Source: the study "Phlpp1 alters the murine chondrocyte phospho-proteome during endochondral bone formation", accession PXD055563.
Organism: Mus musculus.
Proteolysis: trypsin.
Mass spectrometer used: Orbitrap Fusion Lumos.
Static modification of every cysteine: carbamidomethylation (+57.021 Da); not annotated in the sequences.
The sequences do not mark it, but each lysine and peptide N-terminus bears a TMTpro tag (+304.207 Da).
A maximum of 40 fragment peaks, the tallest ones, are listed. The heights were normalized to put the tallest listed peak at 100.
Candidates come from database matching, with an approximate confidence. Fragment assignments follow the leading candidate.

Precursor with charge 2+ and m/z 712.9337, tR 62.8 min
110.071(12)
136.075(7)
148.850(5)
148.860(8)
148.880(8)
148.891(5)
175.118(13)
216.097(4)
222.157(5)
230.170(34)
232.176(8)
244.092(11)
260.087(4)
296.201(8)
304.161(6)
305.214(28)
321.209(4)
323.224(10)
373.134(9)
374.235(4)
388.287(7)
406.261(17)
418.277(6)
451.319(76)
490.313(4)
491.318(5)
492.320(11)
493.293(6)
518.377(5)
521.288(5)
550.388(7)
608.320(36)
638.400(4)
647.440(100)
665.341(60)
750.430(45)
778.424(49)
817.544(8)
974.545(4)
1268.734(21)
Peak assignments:
260.09 → internal SDG
305.21 → intact tag
406.26 → b1
451.32 → y1
493.29 → b2
550.39 → y2
608.32 → b3
647.44 → y3
665.34 → b4
750.43 → a5
778.42 → b5
817.54 → y5
974.55 → b7
Best hit: TSDGIPVK 99%
Modifications: only the fixed ones | Calculated mass: 1423.8532 Da | Share of listed intensity explained: 66% | Cleavages seen: 7 of 7 | Species: Mus musculus | Measured neutral mass: 1423.853 Da | Order not shown by the fragments: none